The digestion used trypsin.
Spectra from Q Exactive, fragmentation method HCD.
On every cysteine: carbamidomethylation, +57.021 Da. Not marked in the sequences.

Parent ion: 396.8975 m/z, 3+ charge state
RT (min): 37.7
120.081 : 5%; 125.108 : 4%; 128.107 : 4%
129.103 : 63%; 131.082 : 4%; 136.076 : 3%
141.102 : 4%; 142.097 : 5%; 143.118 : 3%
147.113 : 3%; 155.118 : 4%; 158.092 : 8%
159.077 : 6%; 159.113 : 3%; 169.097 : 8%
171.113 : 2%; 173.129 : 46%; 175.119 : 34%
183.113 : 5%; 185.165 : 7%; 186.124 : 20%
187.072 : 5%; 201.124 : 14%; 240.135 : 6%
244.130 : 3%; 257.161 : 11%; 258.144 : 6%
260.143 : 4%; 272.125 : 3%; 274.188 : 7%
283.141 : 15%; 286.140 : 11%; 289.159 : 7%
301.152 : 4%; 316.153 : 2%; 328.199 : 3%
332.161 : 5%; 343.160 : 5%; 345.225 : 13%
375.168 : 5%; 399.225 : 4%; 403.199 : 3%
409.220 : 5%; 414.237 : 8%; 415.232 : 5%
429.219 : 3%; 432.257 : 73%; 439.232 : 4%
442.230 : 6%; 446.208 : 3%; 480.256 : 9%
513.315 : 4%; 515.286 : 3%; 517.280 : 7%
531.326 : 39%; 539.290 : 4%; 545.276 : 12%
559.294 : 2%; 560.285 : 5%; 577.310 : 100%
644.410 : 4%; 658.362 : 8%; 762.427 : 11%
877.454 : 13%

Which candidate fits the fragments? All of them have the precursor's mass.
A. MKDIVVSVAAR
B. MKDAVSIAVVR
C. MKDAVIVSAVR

It's C: MKDAVIVSAVR.

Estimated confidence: secure
Assignments: [(158.092, "y1-NH3+"), (175.119, "y1+"), (240.135, "internal VSA-H2O"), (257.161, "y2-NH3+"), (258.144, "internal VSA"), (260.143, "b2+"), (274.188, "y2+"), (286.140, "internal DAV"), (328.199, "y3-NH3+"), (345.225, "y3+"), (375.168, "b3+"), (399.225, "internal DAVI"), (414.237, "internal KDAV"), (415.232, "y4-NH3+"), (432.257, "y4+"), (446.208, "b4+"), (513.315, "y5-H2O+"), (517.280, "a5+"), (531.326, "y5+"), (545.276, "b5+"), (644.410, "y6+"), (658.362, "b6+")]